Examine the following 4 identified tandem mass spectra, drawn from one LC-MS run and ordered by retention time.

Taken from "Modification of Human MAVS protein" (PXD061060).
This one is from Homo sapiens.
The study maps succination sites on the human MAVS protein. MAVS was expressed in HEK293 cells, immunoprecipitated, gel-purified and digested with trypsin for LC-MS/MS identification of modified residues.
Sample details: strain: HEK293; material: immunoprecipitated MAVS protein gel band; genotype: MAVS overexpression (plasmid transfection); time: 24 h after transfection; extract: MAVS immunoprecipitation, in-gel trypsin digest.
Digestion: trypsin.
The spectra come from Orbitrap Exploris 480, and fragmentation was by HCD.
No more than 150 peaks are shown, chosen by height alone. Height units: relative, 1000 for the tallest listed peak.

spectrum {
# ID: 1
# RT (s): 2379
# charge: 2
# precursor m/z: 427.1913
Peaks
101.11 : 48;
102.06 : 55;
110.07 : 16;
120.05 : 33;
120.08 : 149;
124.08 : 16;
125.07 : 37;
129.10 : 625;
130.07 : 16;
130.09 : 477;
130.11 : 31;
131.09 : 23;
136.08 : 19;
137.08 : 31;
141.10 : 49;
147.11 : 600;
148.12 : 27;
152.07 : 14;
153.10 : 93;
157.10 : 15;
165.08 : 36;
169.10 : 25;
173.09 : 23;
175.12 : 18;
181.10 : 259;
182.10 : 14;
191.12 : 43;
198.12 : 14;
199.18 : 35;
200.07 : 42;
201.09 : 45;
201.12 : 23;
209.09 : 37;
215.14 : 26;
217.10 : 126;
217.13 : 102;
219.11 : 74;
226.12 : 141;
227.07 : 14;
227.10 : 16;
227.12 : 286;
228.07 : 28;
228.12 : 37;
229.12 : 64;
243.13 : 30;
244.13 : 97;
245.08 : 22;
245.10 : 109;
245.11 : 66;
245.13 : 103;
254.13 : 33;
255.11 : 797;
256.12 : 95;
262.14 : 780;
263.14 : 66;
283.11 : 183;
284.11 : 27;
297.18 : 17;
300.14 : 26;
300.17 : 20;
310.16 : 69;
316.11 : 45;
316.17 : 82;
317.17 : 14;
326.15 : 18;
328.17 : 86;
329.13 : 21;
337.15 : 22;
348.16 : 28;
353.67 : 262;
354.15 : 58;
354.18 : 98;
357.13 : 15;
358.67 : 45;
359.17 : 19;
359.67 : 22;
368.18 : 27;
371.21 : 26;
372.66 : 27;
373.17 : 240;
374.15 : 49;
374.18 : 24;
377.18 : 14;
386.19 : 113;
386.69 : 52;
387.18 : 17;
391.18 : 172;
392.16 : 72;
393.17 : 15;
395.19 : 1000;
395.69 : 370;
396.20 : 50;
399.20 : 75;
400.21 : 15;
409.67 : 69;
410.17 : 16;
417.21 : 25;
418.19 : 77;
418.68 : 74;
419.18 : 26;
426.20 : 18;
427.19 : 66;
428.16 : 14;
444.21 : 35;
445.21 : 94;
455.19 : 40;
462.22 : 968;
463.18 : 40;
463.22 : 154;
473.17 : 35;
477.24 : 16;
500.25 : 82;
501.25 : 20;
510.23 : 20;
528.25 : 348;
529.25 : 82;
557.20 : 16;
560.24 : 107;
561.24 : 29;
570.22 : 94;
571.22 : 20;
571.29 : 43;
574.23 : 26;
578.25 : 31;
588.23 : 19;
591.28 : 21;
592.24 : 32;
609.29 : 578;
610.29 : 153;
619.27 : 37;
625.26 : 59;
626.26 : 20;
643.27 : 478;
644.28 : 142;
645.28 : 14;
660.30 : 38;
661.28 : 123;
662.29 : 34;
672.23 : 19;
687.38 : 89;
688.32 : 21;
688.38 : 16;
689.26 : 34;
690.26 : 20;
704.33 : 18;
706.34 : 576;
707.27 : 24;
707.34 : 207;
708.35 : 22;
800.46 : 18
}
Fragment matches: 147.11 y1 | 262.14 y2 | 391.18 y3 | 462.22 y4 | 609.29 y5 | 706.34 y6 | 353.67 y6²⁺ | 245.10 b2 | 392.16 b3 | 592.24 b5 | 707.27 b6 | 129.10 y1-H2O | 130.09 y1-NH3 | 244.13 y2-H2O | 245.11 y2-NH3 | 373.17 y3-H2O | 444.21 y4-H2O | 591.28 y5-H2O | 181.10 b2-CH4SO | 328.17 b3-CH4SO | 374.15 b3-H2O | 399.20 b4-CH4SO | 528.25 b5-CH4SO | 574.23 b5-H2O | 643.27 b6-CH4SO | 689.26 b6-H2O | 120.05 a1 | 217.10 a2 | 395.19 p-CH4SO²⁺ | 418.19 p-H2O²⁺ | 418.68 p-NH3²⁺ | 427.19 p²⁺ | 173.09 internal AE-CO | 191.12 internal FA-CO | 201.09 internal AE | 217.13 internal PF-CO | 219.11 internal FA | 227.07 internal ED-H2O | 245.08 internal ED | 245.13 internal PF | 316.11 internal AED | 316.17 internal PFA | 348.16 internal FAE | 445.21 internal PFAE | 463.18 internal FAED | 560.24 internal PFAED | 101.11 imm(K) | 102.06 imm(E) | 120.08 imm(F) | 130.11 y1-H2O isotope | 131.09 y1-NH3 isotope | 148.12 y1 isotope | 182.10 b2-CH4SO isotope | 263.14 y2 isotope | 317.17 internal PFA isotope | 354.18 y6²⁺ isotope | 374.18 y3-H2O isotope | 393.17 b3 isotope | 395.69 p-CH4SO²⁺ isotope | 396.20 p-CH4SO²⁺ 2nd isotope | 400.21 b4-CH4SO isotope | 419.18 p-NH3²⁺ isotope | 463.22 y4 isotope | 529.25 b5-CH4SO isotope | 561.24 internal PFAED isotope | 610.29 y5 isotope | 644.28 b6-CH4SO isotope | 645.28 b6-CH4SO 2nd isotope | 707.34 y6 isotope | 708.35 y6 2nd isotope
What it could be:
- M(+15.99)PFAEDK (prob. 99%)

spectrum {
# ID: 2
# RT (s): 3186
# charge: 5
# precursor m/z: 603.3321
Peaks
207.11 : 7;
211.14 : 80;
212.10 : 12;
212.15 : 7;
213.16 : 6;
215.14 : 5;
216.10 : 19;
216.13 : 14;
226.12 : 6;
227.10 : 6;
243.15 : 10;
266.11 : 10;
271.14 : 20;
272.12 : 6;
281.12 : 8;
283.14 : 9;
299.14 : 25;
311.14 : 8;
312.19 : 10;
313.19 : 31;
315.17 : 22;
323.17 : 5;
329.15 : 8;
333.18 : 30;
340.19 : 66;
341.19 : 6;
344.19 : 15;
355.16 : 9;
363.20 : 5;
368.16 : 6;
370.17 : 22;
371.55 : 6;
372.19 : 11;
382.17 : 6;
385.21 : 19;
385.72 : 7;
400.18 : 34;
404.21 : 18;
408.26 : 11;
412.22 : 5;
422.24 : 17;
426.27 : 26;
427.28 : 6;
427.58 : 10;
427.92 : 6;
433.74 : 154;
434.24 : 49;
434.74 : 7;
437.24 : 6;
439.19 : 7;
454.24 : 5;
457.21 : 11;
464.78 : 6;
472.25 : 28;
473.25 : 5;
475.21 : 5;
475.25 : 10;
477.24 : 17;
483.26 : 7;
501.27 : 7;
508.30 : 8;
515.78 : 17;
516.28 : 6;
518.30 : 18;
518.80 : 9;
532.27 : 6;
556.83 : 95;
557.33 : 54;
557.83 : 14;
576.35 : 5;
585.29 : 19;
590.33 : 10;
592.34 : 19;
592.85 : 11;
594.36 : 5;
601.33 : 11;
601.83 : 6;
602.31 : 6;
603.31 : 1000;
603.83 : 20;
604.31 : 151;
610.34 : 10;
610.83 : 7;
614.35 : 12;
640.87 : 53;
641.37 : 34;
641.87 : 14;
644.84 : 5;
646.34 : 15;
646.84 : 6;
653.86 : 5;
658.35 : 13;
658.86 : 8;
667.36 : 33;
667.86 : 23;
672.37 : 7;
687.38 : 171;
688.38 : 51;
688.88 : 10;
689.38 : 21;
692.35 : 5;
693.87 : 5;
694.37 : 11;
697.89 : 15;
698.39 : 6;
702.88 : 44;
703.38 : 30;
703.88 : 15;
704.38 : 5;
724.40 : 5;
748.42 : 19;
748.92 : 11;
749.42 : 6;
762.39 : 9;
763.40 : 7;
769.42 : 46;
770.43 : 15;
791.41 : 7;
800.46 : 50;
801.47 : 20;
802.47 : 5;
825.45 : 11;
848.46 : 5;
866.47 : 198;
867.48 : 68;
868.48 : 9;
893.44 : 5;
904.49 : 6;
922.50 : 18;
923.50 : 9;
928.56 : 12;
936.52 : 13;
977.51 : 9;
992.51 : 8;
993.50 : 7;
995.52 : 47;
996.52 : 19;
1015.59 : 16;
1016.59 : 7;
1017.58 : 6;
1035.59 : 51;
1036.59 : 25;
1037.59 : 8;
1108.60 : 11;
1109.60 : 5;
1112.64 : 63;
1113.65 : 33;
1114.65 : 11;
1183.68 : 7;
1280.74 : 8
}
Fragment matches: 363.20 y3 | 477.24 y4 | 590.33 y5 | 687.38 y6 | 344.19 y6²⁺ | 800.46 y7 | 928.56 y8 | 464.78 y8²⁺ | 1015.59 y9 | 508.30 y9²⁺ | 1112.64 y10 | 556.83 y10²⁺ | 371.55 y10³⁺ | 1183.68 y11 | 592.34 y11²⁺ | 1280.74 y12 | 640.87 y12²⁺ | 427.58 y12³⁺ | 697.89 y13²⁺ | 748.42 y14²⁺ | 211.14 b2 | 312.19 b3 | 614.35 b6 | 936.52 b10 | 1035.59 b11 | 518.30 b11²⁺ | 610.34 b13²⁺ | 667.36 b14²⁺ | 702.88 b15²⁺ | 848.46 b9-NH3 | 1017.58 b11-H2O | 601.33 b13-H2O²⁺ | 658.35 b14-H2O²⁺ | 693.87 b15-H2O²⁺ | 212.10 internal NP | 215.14 internal LT | 216.10 internal TN | 216.13 internal SK | 226.12 internal PGA | 281.12 internal PSN-H2O | 283.14 internal NPA | 299.14 internal PSN | 313.19 internal SKP | 315.17 internal INS | 323.17 internal PPGA | 370.17 internal PSNA | 404.21 internal TSSK | 412.22 internal PINS | 422.24 internal PPGAV | 426.27 internal PSKL | 483.26 internal PSNAL | 501.27 internal PTSSK | 594.36 internal PAPSKL | 212.15 b2 isotope | 427.28 internal PSKL isotope | 427.92 y12³⁺ isotope | 518.80 b11²⁺ isotope | 557.33 y10²⁺ isotope | 557.83 y10²⁺ 2nd isotope | 592.85 y11²⁺ isotope | 601.83 b13-H2O²⁺ isotope | 641.37 y12²⁺ isotope | 641.87 y12²⁺ 2nd isotope | 658.86 b14-H2O²⁺ isotope | 667.86 b14²⁺ isotope | 688.38 y6 isotope | 689.38 y6 2nd isotope | 698.39 y13²⁺ isotope | 703.38 b15²⁺ isotope | 703.88 b15²⁺ 2nd isotope | 704.38 b15²⁺ 3rd isotope | 748.92 y14²⁺ isotope | 749.42 y14²⁺ 2nd isotope | 801.47 y7 isotope | 802.47 y7 2nd isotope | 1016.59 y9 isotope | 1036.59 b11 isotope | 1037.59 b11 2nd isotope | 1113.65 y10 isotope | 1114.65 y10 2nd isotope
What it could be:
- LPTSSKPPGAVPSNALTNPAPSKLPINSTR (prob. 90%)

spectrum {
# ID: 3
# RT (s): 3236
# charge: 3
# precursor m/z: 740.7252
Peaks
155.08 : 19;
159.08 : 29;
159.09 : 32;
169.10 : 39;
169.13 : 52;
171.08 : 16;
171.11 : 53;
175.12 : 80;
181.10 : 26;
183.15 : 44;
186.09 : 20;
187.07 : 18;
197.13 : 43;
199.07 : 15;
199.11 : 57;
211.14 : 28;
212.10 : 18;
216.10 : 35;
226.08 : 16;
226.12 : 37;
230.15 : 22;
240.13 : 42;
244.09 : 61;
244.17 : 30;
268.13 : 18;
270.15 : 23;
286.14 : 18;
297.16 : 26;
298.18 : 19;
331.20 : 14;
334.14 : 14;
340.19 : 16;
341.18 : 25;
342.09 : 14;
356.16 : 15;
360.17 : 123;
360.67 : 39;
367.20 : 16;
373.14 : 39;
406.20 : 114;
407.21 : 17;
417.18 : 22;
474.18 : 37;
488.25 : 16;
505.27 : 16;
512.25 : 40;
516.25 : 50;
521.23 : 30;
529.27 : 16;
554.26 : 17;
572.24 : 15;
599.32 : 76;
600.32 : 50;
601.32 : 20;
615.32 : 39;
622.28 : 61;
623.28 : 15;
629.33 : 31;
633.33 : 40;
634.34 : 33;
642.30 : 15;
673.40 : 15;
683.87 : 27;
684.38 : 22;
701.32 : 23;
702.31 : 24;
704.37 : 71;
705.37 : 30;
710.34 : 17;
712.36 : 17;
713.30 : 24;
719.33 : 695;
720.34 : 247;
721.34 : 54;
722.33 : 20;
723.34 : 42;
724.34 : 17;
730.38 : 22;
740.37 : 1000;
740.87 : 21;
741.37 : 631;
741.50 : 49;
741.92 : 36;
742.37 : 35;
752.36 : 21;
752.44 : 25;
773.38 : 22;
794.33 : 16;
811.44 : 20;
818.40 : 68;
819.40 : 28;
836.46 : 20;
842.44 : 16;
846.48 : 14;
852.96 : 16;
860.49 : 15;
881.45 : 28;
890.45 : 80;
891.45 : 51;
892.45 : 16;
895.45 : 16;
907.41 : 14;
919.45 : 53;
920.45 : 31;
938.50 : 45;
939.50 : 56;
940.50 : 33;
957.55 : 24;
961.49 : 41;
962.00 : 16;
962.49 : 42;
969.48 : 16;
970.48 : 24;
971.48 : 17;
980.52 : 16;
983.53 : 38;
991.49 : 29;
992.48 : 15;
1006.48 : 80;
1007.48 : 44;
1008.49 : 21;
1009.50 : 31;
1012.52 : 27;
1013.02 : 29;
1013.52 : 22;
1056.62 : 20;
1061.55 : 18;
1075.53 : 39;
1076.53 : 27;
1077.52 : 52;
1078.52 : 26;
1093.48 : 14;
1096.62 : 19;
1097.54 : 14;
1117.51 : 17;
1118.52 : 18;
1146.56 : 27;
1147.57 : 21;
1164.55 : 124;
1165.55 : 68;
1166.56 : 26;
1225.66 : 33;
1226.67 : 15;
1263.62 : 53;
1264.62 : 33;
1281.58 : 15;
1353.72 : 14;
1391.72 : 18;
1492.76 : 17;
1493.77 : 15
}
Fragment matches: 175.12 y1 | 406.20 y4 | 521.23 y5 | 622.28 y6 | 719.33 y7 | 360.17 y7²⁺ | 818.40 y8 | 919.45 y9 | 1006.48 y10 | 1077.52 y11 | 1164.55 y12 | 1263.62 y13 | 1391.72 y14 | 1492.76 y15 | 852.96 y17²⁺ | 1012.52 y20²⁺ | 197.13 b2 | 298.18 b3 | 516.25 b5 | 615.32 b6 | 957.55 b9 | 1056.62 b10 | 701.32 y7-H2O | 702.31 y7-NH3 | 367.20 b4-H2O | 811.44 b8-H2O | 169.13 a2 | 488.25 a5 | 159.08 internal SA | 171.11 internal PT-CO | 181.10 internal PT-H2O | 199.11 internal PT | 230.15 internal TK | 268.13 internal PTS-H2O | 286.14 internal PTS | 417.18 internal PTSM | 629.33 internal PTSMVL | 360.67 y7²⁺ isotope | 407.21 y4 isotope | 623.28 y6 isotope | 720.34 y7 isotope | 721.34 y7 2nd isotope | 819.40 y8 isotope | 920.45 y9 isotope | 1007.48 y10 isotope | 1008.49 y10 2nd isotope | 1013.02 y20²⁺ isotope | 1013.52 y20²⁺ 2nd isotope | 1078.52 y11 isotope | 1165.55 y12 isotope | 1166.56 y12 2nd isotope | 1264.62 y13 isotope | 1493.77 y15 isotope
What it could be:
- VPTSMVLTKVSASTVPTDGSSR (prob. 99%)

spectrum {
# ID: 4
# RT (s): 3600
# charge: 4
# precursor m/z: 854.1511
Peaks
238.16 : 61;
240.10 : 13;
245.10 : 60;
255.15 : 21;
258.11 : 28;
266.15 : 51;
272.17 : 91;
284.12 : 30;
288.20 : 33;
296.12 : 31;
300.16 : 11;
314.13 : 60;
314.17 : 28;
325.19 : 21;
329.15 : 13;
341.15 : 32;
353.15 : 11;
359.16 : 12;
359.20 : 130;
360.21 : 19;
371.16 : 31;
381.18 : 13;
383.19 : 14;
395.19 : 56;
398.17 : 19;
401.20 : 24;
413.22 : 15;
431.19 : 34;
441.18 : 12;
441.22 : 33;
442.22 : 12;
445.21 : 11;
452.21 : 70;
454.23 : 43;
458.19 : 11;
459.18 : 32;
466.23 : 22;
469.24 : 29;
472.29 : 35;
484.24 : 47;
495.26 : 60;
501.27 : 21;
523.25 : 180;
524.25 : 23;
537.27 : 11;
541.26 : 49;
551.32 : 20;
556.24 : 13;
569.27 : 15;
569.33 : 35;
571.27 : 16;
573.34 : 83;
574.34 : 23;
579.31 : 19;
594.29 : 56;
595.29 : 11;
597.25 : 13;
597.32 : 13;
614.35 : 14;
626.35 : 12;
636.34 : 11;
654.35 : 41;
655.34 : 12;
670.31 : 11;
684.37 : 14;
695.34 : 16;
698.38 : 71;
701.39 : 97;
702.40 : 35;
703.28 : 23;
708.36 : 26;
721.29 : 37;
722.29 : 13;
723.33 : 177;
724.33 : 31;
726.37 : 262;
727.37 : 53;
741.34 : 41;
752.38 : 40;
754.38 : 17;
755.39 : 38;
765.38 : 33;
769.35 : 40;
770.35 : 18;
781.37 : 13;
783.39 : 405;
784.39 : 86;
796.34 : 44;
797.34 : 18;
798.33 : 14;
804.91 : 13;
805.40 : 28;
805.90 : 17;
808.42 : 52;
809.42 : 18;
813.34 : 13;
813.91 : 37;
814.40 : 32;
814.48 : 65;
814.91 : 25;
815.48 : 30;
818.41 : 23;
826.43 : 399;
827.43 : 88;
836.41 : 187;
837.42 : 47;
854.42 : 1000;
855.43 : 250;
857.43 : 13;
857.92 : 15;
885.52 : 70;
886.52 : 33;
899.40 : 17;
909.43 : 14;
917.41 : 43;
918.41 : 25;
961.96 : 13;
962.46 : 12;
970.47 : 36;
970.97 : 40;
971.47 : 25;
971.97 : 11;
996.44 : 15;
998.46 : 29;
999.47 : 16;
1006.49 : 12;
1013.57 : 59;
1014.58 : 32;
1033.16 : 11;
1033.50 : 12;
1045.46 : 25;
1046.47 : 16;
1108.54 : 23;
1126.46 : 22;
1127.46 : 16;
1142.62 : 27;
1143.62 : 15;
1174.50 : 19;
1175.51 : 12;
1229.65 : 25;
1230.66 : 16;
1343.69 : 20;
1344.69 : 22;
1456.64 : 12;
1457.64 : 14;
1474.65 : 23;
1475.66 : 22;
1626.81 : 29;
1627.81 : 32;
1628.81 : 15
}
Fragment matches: 272.17 y2 | 359.20 y3 | 472.29 y4 | 573.34 y5 | 701.39 y6 | 814.48 y7 | 885.52 y8 | 1013.57 y9 | 1142.62 y10 | 1229.65 y11 | 1343.69 y12 | 765.38 y14²⁺ | 1626.81 y15 | 813.91 y15²⁺ | 857.43 y16²⁺ | 970.47 y18²⁺ | 314.13 b3 | 721.29 b6 | 917.41 b8 | 1045.46 b9 | 1174.50 b10 | 1474.65 b13 | 255.15 y2-NH3 | 684.37 y6-NH3 | 804.91 y15-H2O²⁺ | 805.40 y15-NH3²⁺ | 961.96 y18-NH3²⁺ | 296.12 b3-H2O | 459.18 b4-H2O | 556.24 b5-H2O | 703.28 b6-H2O | 899.40 b8-H2O | 1456.64 b13-H2O | 1457.64 b13-NH3 | 284.12 internal PGE | 325.19 internal PVQ | 329.15 internal EQA | 371.16 internal ESPG | 398.17 internal PGEN | 441.22 internal PM(+15.99)PV | 445.21 internal PSYP | 454.23 internal PVQE | 569.27 internal PM(+15.99)PVQ | 597.25 internal PESPGE | 360.21 y3 isotope | 574.34 y5 isotope | 702.40 y6 isotope | 722.29 b6 isotope | 805.90 y15-NH3²⁺ isotope | 814.40 y15²⁺ isotope | 814.91 y15²⁺ 2nd isotope | 815.48 y7 isotope | 857.92 y16²⁺ isotope | 886.52 y8 isotope | 918.41 b8 isotope | 962.46 y18-NH3²⁺ isotope | 970.97 y18²⁺ isotope | 971.47 y18²⁺ 2nd isotope | 971.97 y18²⁺ 3rd isotope | 1014.58 y9 isotope | 1046.47 b9 isotope | 1143.62 y10 isotope | 1175.51 b10 isotope | 1230.66 y11 isotope | 1344.69 y12 isotope | 1475.66 b13 isotope | 1627.81 y15 isotope | 1628.81 y15 2nd isotope
What it could be:
- EPSYPM(+15.99)PVQETQAPESPGENSEQALQTLSPR (prob. 99%)